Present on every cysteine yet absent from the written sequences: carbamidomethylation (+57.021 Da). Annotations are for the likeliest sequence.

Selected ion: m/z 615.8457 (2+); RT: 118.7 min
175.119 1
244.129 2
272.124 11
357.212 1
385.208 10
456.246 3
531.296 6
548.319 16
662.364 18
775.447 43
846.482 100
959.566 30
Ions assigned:
* 175.119 = y(1)
* 548.319 = y(4)
* 662.364 = y(5)
* 775.447 = y(6)
* 846.482 = y(7)
* 959.566 = y(8)
* 272.124 = b(2)
* 385.208 = b(3)
* 456.246 = b(4)
* 531.296 = y(4)-NH3
* 244.129 = a(2)
* 357.212 = a(3)
Ranked matches: {"(carb)-DIIALNPLYR": "strong, 85%"}
Elemental formula: C56H91N15O16
Monoisotopic mass: 1229.6768 Da
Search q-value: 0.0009
Source protein: Lon protease homolog, mitochondrial (LONP1, P36776)
Location: 302-311
Species: Homo sapiens

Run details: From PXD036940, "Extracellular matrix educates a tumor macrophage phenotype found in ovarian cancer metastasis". The sample analysed here came from Homo sapiens. Recorded for this sample: clinical group: ovarian cancer metastasis; extract: ECM enrichment, urea solubilization, trypsin digest. Enzymatic digestion was performed using trypsin. Acquisition instrument: Q Exactive.